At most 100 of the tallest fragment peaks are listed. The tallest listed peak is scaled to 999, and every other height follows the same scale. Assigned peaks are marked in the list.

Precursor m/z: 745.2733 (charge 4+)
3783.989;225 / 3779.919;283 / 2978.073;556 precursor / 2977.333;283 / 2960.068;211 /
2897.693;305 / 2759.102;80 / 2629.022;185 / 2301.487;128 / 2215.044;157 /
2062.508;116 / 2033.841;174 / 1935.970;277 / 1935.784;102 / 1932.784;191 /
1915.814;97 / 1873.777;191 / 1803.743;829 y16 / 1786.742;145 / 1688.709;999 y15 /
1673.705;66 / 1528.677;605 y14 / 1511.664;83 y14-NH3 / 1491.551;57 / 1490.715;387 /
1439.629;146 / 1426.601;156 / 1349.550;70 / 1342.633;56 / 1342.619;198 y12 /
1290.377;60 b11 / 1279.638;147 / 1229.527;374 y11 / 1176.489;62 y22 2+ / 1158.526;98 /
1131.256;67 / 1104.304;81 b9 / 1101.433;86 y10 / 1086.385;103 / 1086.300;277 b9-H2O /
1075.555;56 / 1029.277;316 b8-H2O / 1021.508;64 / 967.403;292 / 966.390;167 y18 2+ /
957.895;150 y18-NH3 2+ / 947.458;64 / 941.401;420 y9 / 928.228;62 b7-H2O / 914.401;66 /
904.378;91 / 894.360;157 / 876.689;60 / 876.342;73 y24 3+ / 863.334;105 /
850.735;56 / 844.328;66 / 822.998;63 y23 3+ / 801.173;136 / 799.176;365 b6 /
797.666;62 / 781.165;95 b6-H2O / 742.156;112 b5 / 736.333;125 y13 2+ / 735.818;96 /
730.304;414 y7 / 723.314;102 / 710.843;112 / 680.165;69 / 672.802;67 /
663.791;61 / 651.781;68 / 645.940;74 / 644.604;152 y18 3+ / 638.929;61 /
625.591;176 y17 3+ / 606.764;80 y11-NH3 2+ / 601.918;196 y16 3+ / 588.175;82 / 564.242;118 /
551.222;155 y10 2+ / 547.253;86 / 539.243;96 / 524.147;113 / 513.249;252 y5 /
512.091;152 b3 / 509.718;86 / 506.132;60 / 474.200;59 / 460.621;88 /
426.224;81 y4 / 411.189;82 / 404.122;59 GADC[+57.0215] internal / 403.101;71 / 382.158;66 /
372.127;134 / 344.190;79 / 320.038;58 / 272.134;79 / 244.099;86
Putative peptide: C[+119.0041]EC[+57.0215]DDGFTGADC[+57.0215]GELKC[+57.0215]PNGC[+57.0215]SGHGR - probable
Modified residues: cysteinylation on C1, carbamidomethylation on C3, carbamidomethylation on C12, carbamidomethylation on C17 and carbamidomethylation on C21 | Formula: C112H172N38O46S6 | Monoisotopic mass: 2977.0612 Da | Mass error: +1.0 ppm | Bond coverage: 18 of 25 | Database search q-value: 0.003 | From protein: Tenascin (TNC, P24821) | Protein positions: 392-417 | Taxon: Homo sapiens

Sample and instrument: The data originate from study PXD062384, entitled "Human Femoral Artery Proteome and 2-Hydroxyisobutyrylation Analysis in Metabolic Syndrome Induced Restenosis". Sample: Homo sapiens. The digesting enzyme was trypsin. Acquisition instrument: timsTOF Pro. These are deconvoluted peaks, so an ion of higher charge, the precursor included, can appear at its 1+ m/z.